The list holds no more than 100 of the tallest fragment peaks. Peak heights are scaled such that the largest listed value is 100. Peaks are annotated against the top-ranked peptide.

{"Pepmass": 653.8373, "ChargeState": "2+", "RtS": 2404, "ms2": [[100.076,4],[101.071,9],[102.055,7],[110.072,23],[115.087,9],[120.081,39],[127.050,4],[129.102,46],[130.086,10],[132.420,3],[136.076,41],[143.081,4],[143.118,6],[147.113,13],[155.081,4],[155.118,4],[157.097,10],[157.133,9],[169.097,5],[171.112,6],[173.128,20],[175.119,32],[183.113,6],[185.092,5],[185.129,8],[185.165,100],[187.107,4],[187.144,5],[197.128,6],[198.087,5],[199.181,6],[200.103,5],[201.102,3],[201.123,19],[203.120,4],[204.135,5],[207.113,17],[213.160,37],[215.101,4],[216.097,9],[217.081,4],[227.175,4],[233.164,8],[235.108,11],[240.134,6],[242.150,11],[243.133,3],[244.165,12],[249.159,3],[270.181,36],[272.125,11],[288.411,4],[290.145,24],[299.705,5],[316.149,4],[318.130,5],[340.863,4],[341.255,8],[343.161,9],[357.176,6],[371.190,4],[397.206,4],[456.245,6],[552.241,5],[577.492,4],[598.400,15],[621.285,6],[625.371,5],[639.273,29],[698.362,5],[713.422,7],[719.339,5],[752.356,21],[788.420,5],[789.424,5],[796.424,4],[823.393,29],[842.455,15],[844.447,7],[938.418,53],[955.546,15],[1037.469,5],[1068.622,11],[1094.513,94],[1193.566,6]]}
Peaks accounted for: y1 +R at 175.119, y2 +D at 290.145, y4 +FD at 552.241, y5 +S at 639.273, y6 +L at 752.356, y7 +A at 823.393, y8 +D at 938.418, y10 +GV at 1094.513, b2 +LV at 213.160, b3 +G at 270.181, a2 at 185.165, internal VG-CO at 129.102, internal VG at 157.097, internal AL-CO at 157.133, internal LS-CO at 173.128, internal LS-H2O at 183.113, internal AL at 185.129, internal VD-CO at 187.107, internal LS at 201.123, internal SF-CO at 207.113, internal VD at 215.101, internal SF at 235.108, internal GVD at 272.125, internal GVDA at 343.161, internal VGVD at 371.190, imm(F) at 120.081
Putative peptide: LVGVDALSFDDR - 99%
PTMs: none
Precursor mass error: +2.7 ppm
Share of listed intensity explained: 61%
Bond coverage: 9 of 11
Taxon: Pseudoramibacter alactolyticus
Measured neutral mass: 1305.660 Da

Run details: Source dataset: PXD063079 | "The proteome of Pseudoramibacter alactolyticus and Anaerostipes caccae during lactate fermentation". The study covers Anaerostipes caccae and Pseudoramibacter alactolyticus. Recorded for this sample: material: cells; time: mid-exponential phase. The proteins underwent trypsin digestion. MS2 spectra: HCD, acquired on Q Exactive.